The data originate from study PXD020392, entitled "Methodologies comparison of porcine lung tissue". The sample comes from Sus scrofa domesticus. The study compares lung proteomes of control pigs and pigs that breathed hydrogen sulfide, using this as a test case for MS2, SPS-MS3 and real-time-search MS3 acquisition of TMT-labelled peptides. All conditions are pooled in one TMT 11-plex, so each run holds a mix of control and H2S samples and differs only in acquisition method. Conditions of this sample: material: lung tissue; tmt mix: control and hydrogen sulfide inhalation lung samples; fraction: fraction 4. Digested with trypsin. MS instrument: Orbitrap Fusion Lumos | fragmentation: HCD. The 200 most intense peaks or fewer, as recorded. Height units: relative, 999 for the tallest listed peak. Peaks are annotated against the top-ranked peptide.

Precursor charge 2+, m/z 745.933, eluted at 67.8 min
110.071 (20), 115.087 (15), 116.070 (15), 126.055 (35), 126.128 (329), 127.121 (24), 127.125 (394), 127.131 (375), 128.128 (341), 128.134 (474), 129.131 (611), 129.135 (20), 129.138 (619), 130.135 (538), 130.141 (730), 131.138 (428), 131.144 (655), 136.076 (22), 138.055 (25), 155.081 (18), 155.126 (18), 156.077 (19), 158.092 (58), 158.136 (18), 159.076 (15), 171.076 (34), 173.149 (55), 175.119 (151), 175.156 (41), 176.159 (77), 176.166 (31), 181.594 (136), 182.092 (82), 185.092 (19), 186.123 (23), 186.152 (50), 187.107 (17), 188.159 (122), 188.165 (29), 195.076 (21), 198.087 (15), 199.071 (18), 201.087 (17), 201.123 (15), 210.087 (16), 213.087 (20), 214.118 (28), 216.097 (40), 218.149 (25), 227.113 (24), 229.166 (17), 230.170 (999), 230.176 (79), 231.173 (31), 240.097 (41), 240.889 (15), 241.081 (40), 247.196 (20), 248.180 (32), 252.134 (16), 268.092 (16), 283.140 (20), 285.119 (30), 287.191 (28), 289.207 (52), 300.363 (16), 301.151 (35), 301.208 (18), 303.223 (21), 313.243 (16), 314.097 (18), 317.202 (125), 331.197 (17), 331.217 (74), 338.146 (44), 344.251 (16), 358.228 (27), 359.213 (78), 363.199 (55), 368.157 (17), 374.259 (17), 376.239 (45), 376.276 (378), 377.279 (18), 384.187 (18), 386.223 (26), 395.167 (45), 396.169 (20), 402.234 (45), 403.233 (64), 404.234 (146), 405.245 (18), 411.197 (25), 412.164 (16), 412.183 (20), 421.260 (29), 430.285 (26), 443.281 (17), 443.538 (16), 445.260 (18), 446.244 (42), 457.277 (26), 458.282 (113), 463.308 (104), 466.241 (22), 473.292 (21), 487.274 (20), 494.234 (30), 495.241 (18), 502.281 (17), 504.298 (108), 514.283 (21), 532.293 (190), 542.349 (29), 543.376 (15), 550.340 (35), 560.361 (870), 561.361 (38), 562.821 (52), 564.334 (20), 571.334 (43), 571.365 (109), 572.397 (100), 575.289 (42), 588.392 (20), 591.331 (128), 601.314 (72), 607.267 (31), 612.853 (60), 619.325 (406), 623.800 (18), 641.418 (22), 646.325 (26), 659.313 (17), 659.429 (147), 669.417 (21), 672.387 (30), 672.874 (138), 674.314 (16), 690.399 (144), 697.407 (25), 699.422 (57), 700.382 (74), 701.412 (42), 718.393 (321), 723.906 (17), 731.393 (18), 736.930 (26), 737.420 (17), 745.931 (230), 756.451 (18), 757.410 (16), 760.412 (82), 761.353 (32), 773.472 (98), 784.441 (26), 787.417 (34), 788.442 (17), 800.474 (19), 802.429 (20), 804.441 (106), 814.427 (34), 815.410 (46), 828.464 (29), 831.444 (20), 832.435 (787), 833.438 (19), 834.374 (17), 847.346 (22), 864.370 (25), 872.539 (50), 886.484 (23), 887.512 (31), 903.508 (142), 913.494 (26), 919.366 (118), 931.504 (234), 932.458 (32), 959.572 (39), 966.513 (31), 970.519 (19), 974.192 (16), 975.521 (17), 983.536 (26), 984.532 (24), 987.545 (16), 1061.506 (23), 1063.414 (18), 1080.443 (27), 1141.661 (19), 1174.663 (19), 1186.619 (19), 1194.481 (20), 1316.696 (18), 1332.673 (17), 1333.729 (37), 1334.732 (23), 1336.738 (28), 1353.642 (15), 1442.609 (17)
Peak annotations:
230.170,tag ion
560.361,y3
832.435,b8
130.141,tag reporter
131.144,tag reporter
129.138,tag reporter
129.131,tag reporter
130.135,tag reporter
128.134,tag reporter
131.138,tag reporter
127.125,tag reporter
376.276,y1
127.131,tag reporter
128.128,tag reporter
126.128,tag reporter
931.504,b9
745.931,precursor²⁺
532.293,b4
659.429,y4
903.508,a9
317.202,b1
504.298,a4
804.441,a8
289.207,a1
216.097,GTG internal
959.572,y8
561.361,y3 M+1
301.151,TGAA internal
814.427,b8-H2O
231.173,tag ion M+1
542.349,y3-H2O
214.118,AAA internal
736.930,precursor-H2O²⁺
913.494,b9-H2O
127.121,tag reporter
641.418,y4-H2O
514.283,b4-H2O
129.135,tag reporter
833.438,b8 M+1
1174.663,y11
800.474,y6-NH3
377.279,y1 M+1
737.420,precursor-NH3²⁺
198.087,GTG-H2O internal
Plausible peptides: {"[+229.1629]-SGTGAAASVSPK[+229.1629]": "fair, 65%", "[+229.1629]-SGTGAAASVPSK[+229.1629]": "speculative, 25%"}
Two adjacent residues could be the other way round.
Looks chimeric with: [+229.1629]-EVLQEQSNSEQEEDSTR, charge 3, m/z 746.35; its peaks: y1 175.119, y3 363.199, b2 458.282, b3 571.365, y5 607.267, b4 699.422, b5 828.464, y7 864.370, y9 1080.443, y10 1194.481